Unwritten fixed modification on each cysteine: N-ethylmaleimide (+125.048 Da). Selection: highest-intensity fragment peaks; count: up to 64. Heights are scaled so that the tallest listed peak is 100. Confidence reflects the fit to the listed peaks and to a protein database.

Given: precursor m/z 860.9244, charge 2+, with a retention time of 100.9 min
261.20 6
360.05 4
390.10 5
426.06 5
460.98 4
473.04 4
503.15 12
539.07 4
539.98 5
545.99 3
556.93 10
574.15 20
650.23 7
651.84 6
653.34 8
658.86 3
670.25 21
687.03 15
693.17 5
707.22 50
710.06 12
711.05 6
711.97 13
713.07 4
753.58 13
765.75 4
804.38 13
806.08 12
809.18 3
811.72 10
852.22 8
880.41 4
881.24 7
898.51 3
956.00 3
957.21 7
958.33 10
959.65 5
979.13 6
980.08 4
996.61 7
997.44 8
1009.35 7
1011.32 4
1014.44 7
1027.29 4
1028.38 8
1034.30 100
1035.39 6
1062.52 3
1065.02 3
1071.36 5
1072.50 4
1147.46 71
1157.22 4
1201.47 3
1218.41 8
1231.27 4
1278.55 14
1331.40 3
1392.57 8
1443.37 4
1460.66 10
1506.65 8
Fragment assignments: y4 at 390.10, b4-NH3 at 426.06, y5 at 503.15, b5 at 574.15, y6 at 650.23, b6-NH3 at 670.25, y7 at 707.22, y13 2+ at 753.58, y14 2+ at 804.38, b8-NH3 at 997.44, b8 at 1014.44, y9 at 1034.30, y9 isotope at 1035.39, b9 at 1071.36, b9 isotope at 1072.50, y10 at 1147.46, b10-NH3 at 1201.47, b10 at 1218.41, y11 at 1278.55, b11 at 1331.40, y12 at 1392.57, b12 at 1460.66, y13 at 1506.65
Sequence: ITNNMICVGFLEGGK
Conf.: 0.99
Molecular formula: C75H121N19O23S2 | Calculated monoisotopic mass: 1719.8324 Da | Matched intensity: 62% | Bond coverage: 11 of 14

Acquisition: Enzyme: trypsin. Which instrument and fragmentation? Orbitrap Fusion Lumos and CID. Low-resolution MS/MS; allow 0.5 m/z on fragment masses.